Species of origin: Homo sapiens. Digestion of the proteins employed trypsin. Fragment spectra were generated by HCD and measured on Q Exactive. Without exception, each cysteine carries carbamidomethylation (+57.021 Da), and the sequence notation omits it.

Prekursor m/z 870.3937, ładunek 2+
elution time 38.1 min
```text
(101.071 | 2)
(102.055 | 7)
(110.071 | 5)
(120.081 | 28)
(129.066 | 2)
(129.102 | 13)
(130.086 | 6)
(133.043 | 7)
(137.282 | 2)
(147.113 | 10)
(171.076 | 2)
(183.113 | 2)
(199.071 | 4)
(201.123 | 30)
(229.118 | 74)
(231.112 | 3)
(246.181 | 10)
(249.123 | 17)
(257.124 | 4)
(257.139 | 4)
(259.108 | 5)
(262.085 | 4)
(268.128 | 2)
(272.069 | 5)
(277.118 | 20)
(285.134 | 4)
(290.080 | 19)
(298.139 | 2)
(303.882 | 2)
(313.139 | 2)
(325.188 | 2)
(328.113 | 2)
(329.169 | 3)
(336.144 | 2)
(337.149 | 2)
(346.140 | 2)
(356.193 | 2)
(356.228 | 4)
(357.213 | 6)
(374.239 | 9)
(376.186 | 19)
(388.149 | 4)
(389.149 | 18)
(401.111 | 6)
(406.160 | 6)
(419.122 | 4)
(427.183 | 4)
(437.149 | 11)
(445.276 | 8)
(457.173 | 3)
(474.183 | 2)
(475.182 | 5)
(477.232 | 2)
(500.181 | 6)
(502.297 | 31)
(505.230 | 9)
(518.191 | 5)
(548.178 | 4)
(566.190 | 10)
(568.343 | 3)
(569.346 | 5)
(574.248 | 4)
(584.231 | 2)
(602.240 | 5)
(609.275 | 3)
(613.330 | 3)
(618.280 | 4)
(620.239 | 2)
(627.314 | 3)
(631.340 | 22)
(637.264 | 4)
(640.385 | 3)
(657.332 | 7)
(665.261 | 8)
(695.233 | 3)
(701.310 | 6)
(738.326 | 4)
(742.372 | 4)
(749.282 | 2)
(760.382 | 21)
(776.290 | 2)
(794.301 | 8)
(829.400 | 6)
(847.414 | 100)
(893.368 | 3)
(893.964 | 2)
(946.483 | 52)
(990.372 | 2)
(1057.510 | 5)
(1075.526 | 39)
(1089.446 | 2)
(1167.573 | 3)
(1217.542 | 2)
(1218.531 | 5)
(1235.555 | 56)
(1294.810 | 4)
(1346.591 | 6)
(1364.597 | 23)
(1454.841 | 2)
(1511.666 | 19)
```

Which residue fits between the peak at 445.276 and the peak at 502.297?
The residue matching the gap of 57.021 is glycine (G), residue mass 57.021.

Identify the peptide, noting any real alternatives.
VEFECEVSEEGAQVK
Reliability: 0.99

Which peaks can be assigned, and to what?
101.071 Imm-Q | 102.055 Imm-E | 120.081 Imm-F | 129.066 GA internal | 129.102 y1-H2O | 130.086 y1-NH3 | 133.043 Imm-C(cam) | 147.113 y1 | 201.123 a2 | 229.118 b2 | 246.181 y2 | 249.123 EF-CO internal | 257.124 GAQ internal | 259.108 EF-H2O internal | 262.085 EC-CO internal | 272.069 EC-H2O internal | 277.118 EF internal | 290.080 EC internal | 356.193 GAQV internal | 356.228 y3-H2O | 357.213 y3-NH3 | 374.239 y3 | 376.186 b3 | 388.149 EFE-H2O internal | 389.149 CEV internal | 401.111 ECE-H2O internal | 406.160 EFE internal | 419.122 ECE internal | 437.149 FEC internal | 445.276 y4 | 477.232 a4 | 502.297 y5 | 505.230 b4 | 518.191 ECEV internal | 566.190 EFEC internal | 609.275 y11-H2O++ | 613.330 y6-H2O | 618.280 y11++ | 631.340 y6 | 637.264 a5 | 665.261 b5 | 742.372 y7-H2O | 760.382 y7 | 776.290 b6-H2O | 794.301 b6 | 829.400 y8-H2O | 847.414 y8 | 893.368 b7 | 946.483 y9 | 1057.510 y10-H2O | 1075.526 y10 | 1217.542 y11-H2O | 1218.531 y11-NH3 | 1235.555 y11 | 1346.591 y12-H2O | 1364.597 y12 | 1511.666 y13

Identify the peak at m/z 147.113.
Ion: y1. m/z: 147.113. Corresponds to the last residue (K), charge 1+.

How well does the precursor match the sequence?
Referenced to the computed m/z of 870.3933, the error is +0.5 ppm.

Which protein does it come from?
Myosin-binding protein C, cardiac-type (MYBPC3, Q14896), residues 471 to 485.